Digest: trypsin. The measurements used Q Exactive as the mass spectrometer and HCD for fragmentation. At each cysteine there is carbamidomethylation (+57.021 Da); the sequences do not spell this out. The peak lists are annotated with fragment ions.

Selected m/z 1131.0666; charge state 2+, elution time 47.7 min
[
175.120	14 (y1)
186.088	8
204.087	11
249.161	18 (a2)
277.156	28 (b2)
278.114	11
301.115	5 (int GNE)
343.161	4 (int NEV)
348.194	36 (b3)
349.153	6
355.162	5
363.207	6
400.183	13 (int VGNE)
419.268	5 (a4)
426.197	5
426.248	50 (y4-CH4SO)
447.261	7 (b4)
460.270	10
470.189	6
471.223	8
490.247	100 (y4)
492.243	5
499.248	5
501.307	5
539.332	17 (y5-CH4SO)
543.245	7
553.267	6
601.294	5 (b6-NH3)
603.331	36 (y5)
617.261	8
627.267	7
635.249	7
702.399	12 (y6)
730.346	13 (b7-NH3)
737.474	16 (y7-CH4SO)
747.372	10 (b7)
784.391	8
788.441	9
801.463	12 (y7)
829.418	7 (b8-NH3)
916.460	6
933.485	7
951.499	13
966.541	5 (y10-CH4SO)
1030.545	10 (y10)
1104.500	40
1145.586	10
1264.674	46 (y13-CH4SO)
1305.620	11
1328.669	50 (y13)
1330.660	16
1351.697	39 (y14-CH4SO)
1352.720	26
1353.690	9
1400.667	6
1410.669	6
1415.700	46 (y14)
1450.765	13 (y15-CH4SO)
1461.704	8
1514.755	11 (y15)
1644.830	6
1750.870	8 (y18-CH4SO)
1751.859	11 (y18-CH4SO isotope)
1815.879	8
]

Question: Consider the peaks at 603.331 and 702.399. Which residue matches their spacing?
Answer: The gap equals 99.068 and corresponds to valine (V), which has a residue mass of 99.068.

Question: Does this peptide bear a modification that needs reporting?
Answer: Yes, it has oxidation on M21.

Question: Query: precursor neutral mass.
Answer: Neutral mass: 2260.119 Da; formula: (m/z − 1.00728) × 2.

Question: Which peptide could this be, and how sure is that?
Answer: YIAVGNEVSPSNGGDVVLPAM[+15.9949]R 0.99